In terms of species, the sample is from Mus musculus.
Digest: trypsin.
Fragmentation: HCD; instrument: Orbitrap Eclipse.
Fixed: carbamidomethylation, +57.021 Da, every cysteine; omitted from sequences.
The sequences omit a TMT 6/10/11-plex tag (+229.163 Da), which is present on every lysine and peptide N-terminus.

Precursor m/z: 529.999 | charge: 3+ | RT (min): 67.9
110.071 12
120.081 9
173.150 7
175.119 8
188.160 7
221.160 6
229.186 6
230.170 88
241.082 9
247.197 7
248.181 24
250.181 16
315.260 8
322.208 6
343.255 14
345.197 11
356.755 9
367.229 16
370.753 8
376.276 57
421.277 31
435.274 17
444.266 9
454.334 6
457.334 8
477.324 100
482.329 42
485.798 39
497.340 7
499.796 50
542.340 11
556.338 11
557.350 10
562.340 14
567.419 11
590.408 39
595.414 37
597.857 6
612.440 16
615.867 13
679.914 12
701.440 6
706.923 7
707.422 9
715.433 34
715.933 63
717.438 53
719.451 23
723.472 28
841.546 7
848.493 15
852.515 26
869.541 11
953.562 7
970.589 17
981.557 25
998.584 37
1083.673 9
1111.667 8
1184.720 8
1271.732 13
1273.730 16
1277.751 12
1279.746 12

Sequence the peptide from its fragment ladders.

The precursor sits at m/z 529.999 with charge 3+, so the neutral mass is 1586.975 Da.

We read the y series from the C-terminus, starting from water plus a proton (19.018):
y1 376.276: +357.258 = K(+229.16)
y2 477.324: +101.048 = T
y3 590.408: +113.084 = L/I
y4 719.451: +129.043 = E
y5 848.493: +129.042 = E
The last y ion falls 739.49 short of MH+, which corresponds to a gap that this step does not resolve

The b series goes from the N-terminus, and its starting value is a proton (1.007):
b1 343.255: +342.248 = L/I with the terminal +229.16
b3 612.440: +269.185 = possibly L/I + R (order not shown)
b5 869.541: +257.101 = possibly A + W, or C(+57.02) + P, or E + Q (order not shown)
b6 998.584: +129.043 = E
b7 1111.667: +113.083 = L/I
Last b -> MH+ - H2O (whole peptide): 458.30 = possibly K(+229.16) + T (order not shown)

Given the precursor mass, the b ion at 612.440 and the y ion at 848.493 break bonds that are 128.06 apart: Q

Reading, N- to C-terminus: L[269.185 Da]QEELTK (unresolved stretches are given as masses). L is written for L/I.

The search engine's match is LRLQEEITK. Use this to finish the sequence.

The gap of 269.185 is RL, calculated 269.185.
The peptide's calculated mass is 1586.976 Da.

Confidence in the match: 99%
Peak assignments: y2 (477.324) | tag ion (230.170) | y1 (376.276) | b6^2+ (499.796) | b2-NH3 (482.329) | y3 (590.408) | b6 (998.584) | b3-NH3 (595.414) | b4-NH3 (723.472) | b5-NH3 (852.515) | b6-NH3 (981.557) | y4 (719.451) | b5^2+ (435.274) | a6 (970.589) | b2^2+ (250.181) | b3 (612.440) | y5 (848.493) | b1 (343.255) | b5 (869.541) | b7^2+ (556.338) | a7 (1083.673) | a1 (315.260) | b4^2+ (370.753) | b7 (1111.667) | a5 (841.546) | y4-H2O (701.440) | b8-H2O^2+ (597.857)